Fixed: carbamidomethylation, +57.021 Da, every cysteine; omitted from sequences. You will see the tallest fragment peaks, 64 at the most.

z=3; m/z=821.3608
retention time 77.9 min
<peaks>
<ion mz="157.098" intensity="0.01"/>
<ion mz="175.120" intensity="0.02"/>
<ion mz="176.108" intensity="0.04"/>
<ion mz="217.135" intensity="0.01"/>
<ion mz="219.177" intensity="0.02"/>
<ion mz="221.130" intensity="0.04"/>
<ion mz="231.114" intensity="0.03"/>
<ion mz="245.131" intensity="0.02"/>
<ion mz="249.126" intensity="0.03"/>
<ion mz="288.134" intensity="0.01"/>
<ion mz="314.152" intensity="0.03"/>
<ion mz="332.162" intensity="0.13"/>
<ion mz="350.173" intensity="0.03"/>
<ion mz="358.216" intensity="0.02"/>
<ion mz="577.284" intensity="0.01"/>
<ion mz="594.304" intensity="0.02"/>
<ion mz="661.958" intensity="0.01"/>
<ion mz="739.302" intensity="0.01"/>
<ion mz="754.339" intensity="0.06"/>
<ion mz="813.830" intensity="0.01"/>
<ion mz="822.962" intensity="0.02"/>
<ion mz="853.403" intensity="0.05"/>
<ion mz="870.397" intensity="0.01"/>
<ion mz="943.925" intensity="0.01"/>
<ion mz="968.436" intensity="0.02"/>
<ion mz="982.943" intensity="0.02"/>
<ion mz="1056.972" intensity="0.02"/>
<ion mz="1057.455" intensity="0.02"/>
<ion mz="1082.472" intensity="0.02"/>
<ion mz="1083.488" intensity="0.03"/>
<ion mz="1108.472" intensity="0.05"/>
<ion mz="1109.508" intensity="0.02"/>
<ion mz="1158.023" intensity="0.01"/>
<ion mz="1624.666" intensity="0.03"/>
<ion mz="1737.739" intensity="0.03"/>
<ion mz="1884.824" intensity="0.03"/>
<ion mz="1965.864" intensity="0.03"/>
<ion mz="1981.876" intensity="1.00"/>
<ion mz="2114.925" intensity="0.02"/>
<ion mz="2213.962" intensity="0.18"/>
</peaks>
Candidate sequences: unknown
Observed mass: 2461.061 Da

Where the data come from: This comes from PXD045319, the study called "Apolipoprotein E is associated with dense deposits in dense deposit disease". The sample analysed here came from Homo sapiens. The peptides come from proteins digested with trypsin.